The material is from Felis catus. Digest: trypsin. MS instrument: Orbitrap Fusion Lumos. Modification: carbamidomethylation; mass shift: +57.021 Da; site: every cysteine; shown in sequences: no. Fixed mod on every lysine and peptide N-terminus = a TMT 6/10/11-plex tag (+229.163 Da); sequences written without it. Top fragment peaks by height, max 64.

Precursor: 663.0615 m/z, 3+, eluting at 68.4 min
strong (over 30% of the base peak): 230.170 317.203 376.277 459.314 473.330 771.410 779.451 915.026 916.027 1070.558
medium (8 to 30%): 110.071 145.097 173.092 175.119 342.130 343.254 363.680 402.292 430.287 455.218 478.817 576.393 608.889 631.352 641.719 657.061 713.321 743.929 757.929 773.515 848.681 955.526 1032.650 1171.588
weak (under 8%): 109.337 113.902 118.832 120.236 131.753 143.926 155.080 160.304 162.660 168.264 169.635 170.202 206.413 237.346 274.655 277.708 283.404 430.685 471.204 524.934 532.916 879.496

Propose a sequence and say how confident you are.
SLPEDLADSKPK (confident, 99%)

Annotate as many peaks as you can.
459.314 = y4++; 230.170 = intact tag; 473.330 = y2; 779.451 = y10++; 771.410 = b5; 317.203 = b1; 1070.558 = b8; 376.277 = y1; 608.889 = y7++; 430.287 = b2; 757.929 = b10++; 657.061 = precursor-H2O+++; 402.292 = a2; 1032.650 = y5; 955.526 = b7; 342.130 = int. PED; 455.218 = int. LPED